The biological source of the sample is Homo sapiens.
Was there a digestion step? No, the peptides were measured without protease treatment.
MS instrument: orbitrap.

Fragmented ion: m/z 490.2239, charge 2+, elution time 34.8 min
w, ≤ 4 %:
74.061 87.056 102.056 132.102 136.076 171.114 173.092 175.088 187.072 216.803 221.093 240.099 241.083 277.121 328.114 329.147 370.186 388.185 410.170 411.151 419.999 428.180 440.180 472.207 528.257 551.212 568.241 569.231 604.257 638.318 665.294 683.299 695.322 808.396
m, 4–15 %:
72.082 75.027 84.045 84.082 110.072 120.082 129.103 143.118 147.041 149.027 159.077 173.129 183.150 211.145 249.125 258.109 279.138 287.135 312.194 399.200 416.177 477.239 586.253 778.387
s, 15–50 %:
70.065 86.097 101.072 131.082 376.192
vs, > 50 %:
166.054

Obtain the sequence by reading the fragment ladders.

The neutral mass of the precursor (m/z 490.2239, 2+) is 978.433 Da.

y series, read from the C-terminus, beginning at water plus a proton (19.018):
y1 166.054: +147.036 = M(+15.99)
y2 279.138: +113.084 = L/I
y3 376.192: +97.054 = P
y4 477.239: +101.047 = T
Between the last y ion and the whole peptide (MH+): 502.20 = an unresolved gap

In the b series, reading runs from the N-terminus and begins at a proton (1.007):
b2 159.077: +158.070 = possibly A + S, or G + T (order not shown)
b3 287.135: +128.058 = Q
b4 416.177: +129.042 = E
b6 604.257: +188.080 = possibly G + M, or S + T (order not shown)
Subtracting water and the last b ion from MH+: 357.17 = an unresolved gap

Between the cleavages of b 416.177 and y 477.239, by the precursor mass: 87.03 = S

Sequence with mass gaps: <gap 158.070>QESTPLM[+15.9949]. L stands for leucine or isoleucine, which have the same mass.

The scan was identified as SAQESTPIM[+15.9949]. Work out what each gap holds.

158.070 = SA (calculated 158.069)
The peptide's calculated mass is 978.433 Da.

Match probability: 99%
Annotation:
70.065,imm P
74.061,imm T
84.045,imm E-18
86.097,imm L/I
101.072,imm Q
102.056,imm E
131.082,a2
159.077,b2
166.054,y1
183.150,internal PI-28
211.145,internal PI
240.099,internal QE-18
258.109,internal QE
279.138,y2
287.135,b3
312.194,y3-64
329.147,internal AQE
376.192,y3
388.185,a4
416.177,b4
477.239,y4
586.253,b6-18
604.257,b6
683.299,b7-18